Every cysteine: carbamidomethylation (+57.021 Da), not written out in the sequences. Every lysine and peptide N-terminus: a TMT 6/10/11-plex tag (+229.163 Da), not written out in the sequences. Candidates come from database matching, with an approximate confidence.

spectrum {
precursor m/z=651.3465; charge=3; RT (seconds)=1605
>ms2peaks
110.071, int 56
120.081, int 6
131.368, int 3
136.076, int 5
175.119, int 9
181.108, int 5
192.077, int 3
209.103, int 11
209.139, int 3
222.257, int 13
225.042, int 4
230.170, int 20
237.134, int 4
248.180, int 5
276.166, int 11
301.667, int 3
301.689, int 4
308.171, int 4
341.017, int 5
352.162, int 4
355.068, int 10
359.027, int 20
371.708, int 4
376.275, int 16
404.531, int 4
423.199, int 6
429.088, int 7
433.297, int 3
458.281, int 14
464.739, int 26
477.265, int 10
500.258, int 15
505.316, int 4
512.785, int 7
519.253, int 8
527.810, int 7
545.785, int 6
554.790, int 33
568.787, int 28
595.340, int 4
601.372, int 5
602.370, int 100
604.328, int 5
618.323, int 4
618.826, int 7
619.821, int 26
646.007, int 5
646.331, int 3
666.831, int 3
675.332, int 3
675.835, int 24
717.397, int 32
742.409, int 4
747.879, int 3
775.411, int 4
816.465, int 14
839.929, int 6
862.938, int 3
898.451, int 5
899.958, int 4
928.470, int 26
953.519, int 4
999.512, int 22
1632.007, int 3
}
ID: IDHFADAHVDPEK
Confidence: 99%
Modifications: only the fixed ones; Bonds covered: 10 of 12; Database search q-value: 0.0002; Observed mass: 1951.018 Da
Labelled peaks: 110.071 imm. H; 120.081 imm. F; 181.108 internal AH-CO; 209.103 internal AH; 209.139 internal HV-CO; 230.170 whole tag; 237.134 internal HV; 301.689 y3^2+; 308.171 internal AHV; 352.162 internal HVD; 371.708 b4^2+; 376.275 y1; 423.199 internal DAHV; 458.281 b2; 464.739 b6^2+; 477.265 y6^2+; 500.258 b7^2+; 505.316 y2; 512.785 y7^2+; 568.787 b8^2+; 595.340 b3; 602.370 y3; 618.323 b9^2+; 618.826 b9^2+ iso1; 666.831 b10-H2O^2+; 675.835 b10^2+; 717.397 y4; 742.409 b4; 747.879 y11^2+; 816.465 y5; 928.470 b6; 953.519 y6; 999.512 b7

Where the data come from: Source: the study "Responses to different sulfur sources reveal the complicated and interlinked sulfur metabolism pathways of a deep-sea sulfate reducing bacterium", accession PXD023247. Material from Oceanidesulfovibrio marinus was analysed. Sample conditions: run type: fraction series; strain: CS1; material: cells. Digestion: trypsin. Mass spectrometer: Q Exactive Plus. Fragmentation method: HCD.